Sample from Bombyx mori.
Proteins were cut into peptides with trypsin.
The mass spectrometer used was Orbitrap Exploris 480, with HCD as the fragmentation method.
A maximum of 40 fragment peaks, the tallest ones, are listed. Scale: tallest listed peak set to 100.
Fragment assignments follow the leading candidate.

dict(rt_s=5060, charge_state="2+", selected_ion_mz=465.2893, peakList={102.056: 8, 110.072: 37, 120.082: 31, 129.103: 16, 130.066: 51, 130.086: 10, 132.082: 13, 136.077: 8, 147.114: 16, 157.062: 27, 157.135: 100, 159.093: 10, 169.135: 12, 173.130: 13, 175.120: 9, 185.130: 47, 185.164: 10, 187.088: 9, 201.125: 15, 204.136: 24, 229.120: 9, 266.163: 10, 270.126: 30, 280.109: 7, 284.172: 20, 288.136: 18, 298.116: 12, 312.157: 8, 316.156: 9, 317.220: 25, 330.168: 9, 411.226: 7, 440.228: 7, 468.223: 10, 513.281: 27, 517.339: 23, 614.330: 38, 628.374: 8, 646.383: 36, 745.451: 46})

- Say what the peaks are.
  147.11: y1 +K
204.14: y2 +G
317.22: y3 +L
517.34: y5 +SL
646.38: y6 +E
745.45: y7 +V
185.13: b2 +AL
129.10: y1-H2O
130.09: y1-NH3
628.37: y6-H2O
157.14: a2
173.13: internal SL-CO
201.13: internal SL
229.12: internal VE
312.16: internal ESL-H2O
330.17: internal ESL
102.06: immonium E

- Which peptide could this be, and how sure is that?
  - ALVESLLGK, near certain